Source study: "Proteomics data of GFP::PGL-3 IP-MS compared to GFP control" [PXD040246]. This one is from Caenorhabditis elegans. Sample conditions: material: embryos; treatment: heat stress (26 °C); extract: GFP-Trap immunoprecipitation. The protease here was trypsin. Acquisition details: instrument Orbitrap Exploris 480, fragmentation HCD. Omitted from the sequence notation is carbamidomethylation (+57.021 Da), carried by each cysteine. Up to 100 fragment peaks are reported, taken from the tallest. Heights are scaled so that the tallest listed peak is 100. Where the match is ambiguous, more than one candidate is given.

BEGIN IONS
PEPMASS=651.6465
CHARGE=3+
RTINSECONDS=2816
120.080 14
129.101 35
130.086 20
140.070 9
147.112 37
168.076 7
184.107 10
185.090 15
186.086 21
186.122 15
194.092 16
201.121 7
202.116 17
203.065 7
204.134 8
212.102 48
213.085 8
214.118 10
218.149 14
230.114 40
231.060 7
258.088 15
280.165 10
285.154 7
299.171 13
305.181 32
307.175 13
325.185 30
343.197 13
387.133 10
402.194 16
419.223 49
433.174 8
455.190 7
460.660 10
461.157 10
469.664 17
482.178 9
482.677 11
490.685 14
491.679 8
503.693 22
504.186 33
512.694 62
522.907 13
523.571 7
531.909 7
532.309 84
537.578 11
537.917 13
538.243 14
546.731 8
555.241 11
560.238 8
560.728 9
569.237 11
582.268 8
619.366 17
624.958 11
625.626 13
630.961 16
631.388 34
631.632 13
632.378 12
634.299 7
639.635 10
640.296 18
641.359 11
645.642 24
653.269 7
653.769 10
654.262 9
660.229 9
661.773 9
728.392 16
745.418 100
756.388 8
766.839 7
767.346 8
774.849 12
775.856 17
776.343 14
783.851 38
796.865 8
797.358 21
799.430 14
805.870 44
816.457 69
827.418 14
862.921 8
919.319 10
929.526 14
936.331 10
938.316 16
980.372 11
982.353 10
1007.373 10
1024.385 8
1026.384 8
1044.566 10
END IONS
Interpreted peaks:
745.418	y7
532.309	y5
816.457	y8
419.223	y4
212.102	b2-H2O
805.870	y15++
230.114	b2
147.112	y1
129.101	y1-H2O
305.181	y3
325.185	b3-H2O
645.642	precursor-H2O+++
797.358	y15-NH3++
186.086	internal-AN
130.086	y1-NH3
202.116	a2
728.392	y7-NH3
402.194	y4-NH3
186.122	internal-NV-CO
258.088	internal-PC
218.149	y2
799.430	y8-NH3
299.171	internal-LAN
343.197	b3
1044.566	y10
214.118	internal-NV
1007.373	b9-NH3
1024.385	b9
796.865	y15-H2O++
213.085	b2-NH3
582.268	b5-H2O
201.121	y2-NH3
285.154	internal-ANV
Leading candidate: QTIPCEGTDLANVLNSAK plus a sodium ion in place of a proton (+21.982 Da), site not determined (prob. 90%)